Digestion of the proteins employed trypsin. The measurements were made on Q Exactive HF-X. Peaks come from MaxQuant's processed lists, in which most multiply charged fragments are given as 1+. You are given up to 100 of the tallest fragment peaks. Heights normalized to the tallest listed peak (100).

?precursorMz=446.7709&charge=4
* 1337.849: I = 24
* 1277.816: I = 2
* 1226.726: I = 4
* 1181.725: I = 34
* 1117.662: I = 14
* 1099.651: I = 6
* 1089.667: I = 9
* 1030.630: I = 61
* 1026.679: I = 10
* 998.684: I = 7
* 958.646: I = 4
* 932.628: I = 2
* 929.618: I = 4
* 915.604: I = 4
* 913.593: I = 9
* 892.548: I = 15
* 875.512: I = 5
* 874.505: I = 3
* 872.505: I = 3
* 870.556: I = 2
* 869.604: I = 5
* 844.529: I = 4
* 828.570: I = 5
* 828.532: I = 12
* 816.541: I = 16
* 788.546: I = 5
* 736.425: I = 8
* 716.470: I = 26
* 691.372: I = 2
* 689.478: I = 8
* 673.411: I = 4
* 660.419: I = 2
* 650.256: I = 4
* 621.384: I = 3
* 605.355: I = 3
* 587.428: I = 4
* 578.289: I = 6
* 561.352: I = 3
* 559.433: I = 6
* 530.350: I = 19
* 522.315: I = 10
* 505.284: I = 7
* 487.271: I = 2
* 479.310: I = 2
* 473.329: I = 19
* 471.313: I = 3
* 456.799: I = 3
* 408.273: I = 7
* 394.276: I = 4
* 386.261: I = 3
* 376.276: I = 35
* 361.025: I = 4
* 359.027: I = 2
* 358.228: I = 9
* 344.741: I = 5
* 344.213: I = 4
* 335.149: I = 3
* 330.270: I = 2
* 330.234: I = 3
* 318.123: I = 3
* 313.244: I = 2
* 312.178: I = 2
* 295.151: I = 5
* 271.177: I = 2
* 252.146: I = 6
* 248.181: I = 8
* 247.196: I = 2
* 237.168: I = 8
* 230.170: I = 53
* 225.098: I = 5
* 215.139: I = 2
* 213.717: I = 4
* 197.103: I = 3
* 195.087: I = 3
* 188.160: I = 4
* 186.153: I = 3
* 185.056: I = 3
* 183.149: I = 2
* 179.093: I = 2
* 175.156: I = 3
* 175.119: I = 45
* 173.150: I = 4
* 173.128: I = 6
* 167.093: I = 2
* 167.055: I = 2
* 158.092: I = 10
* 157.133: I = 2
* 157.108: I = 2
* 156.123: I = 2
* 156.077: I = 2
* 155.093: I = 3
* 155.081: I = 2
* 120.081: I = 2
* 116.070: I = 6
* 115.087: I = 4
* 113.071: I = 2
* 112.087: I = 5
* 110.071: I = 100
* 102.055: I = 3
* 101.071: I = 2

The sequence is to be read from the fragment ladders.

The precursor has m/z 446.7709 and charge 4+, which gives a neutral mass of 1783.054 Da.

For the y series, read from the C-terminus and start from water plus a proton (19.018):
y1 376.276: +357.258 = K(+229.16)
y2 473.329: +97.053 = P
y3 530.350: +57.021 = G
Spacing between the final y ion and MH+: 1253.71 = a stretch that the mass alone does not identify

Starting from a proton (1.007), the b series reads from the N-terminus:
b1 358.228: +357.221 = Q with the terminal +229.16
b2 471.313: +113.085 = L/I
b3 828.570: +357.257 = K(+229.16)
b4 915.604: +87.034 = S
b5 1030.630: +115.026 = D
b6 1117.662: +87.032 = S

The complement of y 530.350 lies 137.06 from b 1117.662: H

This spectrum was matched to [+229.1629]-QLK[+229.1629]SDSHGPK[+229.1629], which has a computed mass of 1783.056 Da. The mass differences alone cannot distinguish L from I.

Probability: 0.99
Peak assignments:
101.071  imm(Q)
110.071  imm(H)
230.170  intact tag
237.168  y_2++
330.234  a_1
358.228  b_1
376.276  y_1
471.313  b_2
473.329  y_2
530.350  y_3
673.411  int LK[+229.1629]SD
736.425  y_5-H2O
828.570  b_3
915.604  b_4
1030.630  b_5
1089.667  a_6
1099.651  b_6-H2O
1117.662  b_6